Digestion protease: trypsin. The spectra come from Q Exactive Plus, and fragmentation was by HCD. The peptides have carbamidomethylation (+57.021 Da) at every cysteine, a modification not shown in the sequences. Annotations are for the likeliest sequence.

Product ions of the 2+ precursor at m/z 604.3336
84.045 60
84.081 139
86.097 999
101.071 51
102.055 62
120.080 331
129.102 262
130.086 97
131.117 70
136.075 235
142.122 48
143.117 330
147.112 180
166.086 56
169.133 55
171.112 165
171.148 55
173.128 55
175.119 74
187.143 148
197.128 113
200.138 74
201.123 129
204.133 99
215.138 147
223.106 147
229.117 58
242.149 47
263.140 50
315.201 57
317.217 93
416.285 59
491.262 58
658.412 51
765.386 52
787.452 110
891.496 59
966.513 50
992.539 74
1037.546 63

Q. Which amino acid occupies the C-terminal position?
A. K, lysine.

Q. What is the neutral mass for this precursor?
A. Multiplying (m/z − 1.00728) by 2 gives a neutral mass of 1206.653 Da.

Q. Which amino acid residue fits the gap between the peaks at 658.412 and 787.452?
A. Gap 129.040: glutamate (E), residue mass 129.043.

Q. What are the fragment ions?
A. 147.11 -> y1, 204.13 -> y2, 317.22 -> y3, 416.29 -> y4, 658.41 -> y6, 787.45 -> y7, 1037.55 -> y9, 171.11 -> b2, 129.10 -> y1-H2O, 130.09 -> y1-NH3, 143.12 -> a2, 173.13 -> LS-CO internal, 201.12 -> LS internal, 84.05 -> imm(E-H2O), 84.08 -> imm(K-NH3), 86.10 -> imm(L/I), 102.06 -> imm(E), 136.08 -> imm(Y)

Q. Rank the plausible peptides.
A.
1. GLSYEEIVLGK, secure, 99%

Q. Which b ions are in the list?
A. b2.

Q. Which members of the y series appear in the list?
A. y1, y2, y3, y4, y6, y7 and y9.